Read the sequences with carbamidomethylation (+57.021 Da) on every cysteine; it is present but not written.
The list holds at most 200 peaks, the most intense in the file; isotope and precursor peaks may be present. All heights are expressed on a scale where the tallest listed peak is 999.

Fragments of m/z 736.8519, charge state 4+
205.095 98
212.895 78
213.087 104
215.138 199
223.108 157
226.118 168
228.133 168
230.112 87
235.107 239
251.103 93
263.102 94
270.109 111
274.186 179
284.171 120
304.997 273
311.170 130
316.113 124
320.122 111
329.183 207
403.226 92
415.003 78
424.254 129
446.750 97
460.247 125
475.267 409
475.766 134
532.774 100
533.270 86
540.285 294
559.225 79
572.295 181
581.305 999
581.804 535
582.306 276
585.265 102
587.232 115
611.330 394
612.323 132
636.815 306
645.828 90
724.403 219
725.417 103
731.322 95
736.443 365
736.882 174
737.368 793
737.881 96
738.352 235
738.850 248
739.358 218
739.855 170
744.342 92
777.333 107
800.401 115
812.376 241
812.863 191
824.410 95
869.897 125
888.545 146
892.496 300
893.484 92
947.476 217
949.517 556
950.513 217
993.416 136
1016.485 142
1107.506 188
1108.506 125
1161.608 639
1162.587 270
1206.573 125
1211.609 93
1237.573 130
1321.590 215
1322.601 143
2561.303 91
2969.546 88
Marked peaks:
- 205.095: int. FG
- 213.087: int. PD
- 215.138: int. LT
- 226.118: int. GPA
- 228.133: b3
- 235.107: int. DF-CO
- 263.102: int. DF
- 270.109: int. PDG
- 274.186: y2
- 311.170: b4-H2O
- 316.113: int. GEE
- 320.122: int. DFG
- 329.183: b4
- 403.226: y3
- 424.254: b5-H2O
- 446.750: y8(2+)
- 475.267: y9(2+)
- 475.766: y9(2+) M+1
- 532.774: y10(2+)
- 540.285: y4
- 572.295: y11-H2O(2+)
- 581.305: y11(2+)
- 581.804: y11(2+) M+1
- 582.306: y11(2+) M+2
- 611.330: y5
- 636.815: y12-H2O(2+)
- 645.828: y12(2+)
- 724.403: y6
- 738.850: y14(2+)
- 739.358: y14(2+) M+1
- 739.855: y14(2+) M+2
- 800.401: b8
- 812.376: y15(2+)
- 869.897: y16(2+)
- 892.496: y8
- 947.476: b9
- 949.517: y9
- 950.513: y9 M+1
- 1107.506: b10
- 1108.506: b10 M+1
- 1161.608: y11
- 1206.573: b11
- 1321.590: b12
- 1322.601: b12 M+1
Shortlist:
* GGLTLDKDFCVDFGEEPDGPALAHEVR [99%]
Formula: C128H194N34O44S

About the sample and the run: The protease here was trypsin. Spectra were recorded on Q Exactive HF-X using HCD fragmentation.